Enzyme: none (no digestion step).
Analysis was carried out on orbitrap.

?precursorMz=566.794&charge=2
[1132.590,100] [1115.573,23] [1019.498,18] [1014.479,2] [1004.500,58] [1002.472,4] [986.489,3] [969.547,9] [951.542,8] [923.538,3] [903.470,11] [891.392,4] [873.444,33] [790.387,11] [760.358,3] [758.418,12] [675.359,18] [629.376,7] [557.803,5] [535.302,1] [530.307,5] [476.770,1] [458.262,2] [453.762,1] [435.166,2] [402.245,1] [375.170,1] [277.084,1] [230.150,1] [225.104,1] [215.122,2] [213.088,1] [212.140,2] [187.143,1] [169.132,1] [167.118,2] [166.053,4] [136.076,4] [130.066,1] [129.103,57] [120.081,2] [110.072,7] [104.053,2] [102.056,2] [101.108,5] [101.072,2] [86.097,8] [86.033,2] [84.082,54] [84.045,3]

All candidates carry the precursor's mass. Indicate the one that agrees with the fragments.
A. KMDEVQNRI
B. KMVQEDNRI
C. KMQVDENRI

A

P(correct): 99%
Explained peaks:
84.082  Imm-K-NH3
873.444  y7
758.418  y6
86.097  Imm-L/I
629.376  y5
530.307  y4
101.108  a1
84.045  Imm-E-H2O
102.056  Imm-E
101.072  Imm-Q
104.053  Imm-M
375.170  b3
402.245  y3